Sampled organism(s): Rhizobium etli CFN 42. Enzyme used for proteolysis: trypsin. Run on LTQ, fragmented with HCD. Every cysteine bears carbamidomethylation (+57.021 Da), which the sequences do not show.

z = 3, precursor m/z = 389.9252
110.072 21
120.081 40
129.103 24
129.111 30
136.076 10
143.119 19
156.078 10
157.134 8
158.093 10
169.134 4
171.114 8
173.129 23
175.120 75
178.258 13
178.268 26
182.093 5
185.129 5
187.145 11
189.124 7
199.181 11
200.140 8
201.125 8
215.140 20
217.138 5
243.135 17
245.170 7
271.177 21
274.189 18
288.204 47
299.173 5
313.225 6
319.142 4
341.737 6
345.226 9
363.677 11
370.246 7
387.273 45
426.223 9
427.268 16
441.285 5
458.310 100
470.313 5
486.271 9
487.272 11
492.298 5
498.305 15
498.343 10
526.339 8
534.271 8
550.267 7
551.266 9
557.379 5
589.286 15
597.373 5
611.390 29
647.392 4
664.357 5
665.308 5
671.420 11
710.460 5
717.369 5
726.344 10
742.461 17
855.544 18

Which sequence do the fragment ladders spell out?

A precursor at m/z 389.9252 with charge 3+ means a neutral mass of 1166.754 Da.

y series, read from the C-terminus, beginning at water plus a proton (19.018):
y1 175.120: +156.102 = R
y2 288.204: +113.084 = L/I
y3 387.273: +99.069 = V
y4 458.310: +71.037 = A
y5 557.379: +99.069 = V
y(n) 671.420: +114.041 = possibly N, or G + G
y(n) 742.461: +71.041 = A
y(n) 855.544: +113.083 = L/I
Gap between the last y ion and the whole peptide (MH+): 312.22 = possibly R + R

b ions, from the N-terminus, starting at a proton (1.007):
b2 185.129: +184.122 = a mass that would fit A + L/I
b3 313.225: +128.096 = K
b(n) 611.390: +298.165 = residues left unassigned
b(n) 710.460: +99.070 = V

The steps fix {184.122}KLA{114.041}VAVLR, where a mass stands for residues that they leave open. L stands for leucine or isoleucine, which have the same mass.

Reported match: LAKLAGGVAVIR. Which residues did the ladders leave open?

184.122 = LA (calculated 184.121)
114.041 = GG (calculated 114.043)
Total: 1166.750 Da calculated, 1166.754 Da from the precursor.

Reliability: 99%
Fragment ions:
- 143.119: int. VA-CO
- 157.134: a2
- 158.093: y1-NH3
- 171.114: int. VA
- 175.120: y1
- 185.129: b2
- 200.140: int. AK
- 271.177: y2-NH3
- 288.204: y2
- 299.173: int. LAGG
- 313.225: b3
- 370.246: y3-NH3
- 387.273: y3
- 441.285: y4-NH3
- 458.310: y4
- 557.379: y5
- 597.373: y6-NH3
- 611.390: b7
- 671.420: y7
- 710.460: b8
- 742.461: y8
- 855.544: y9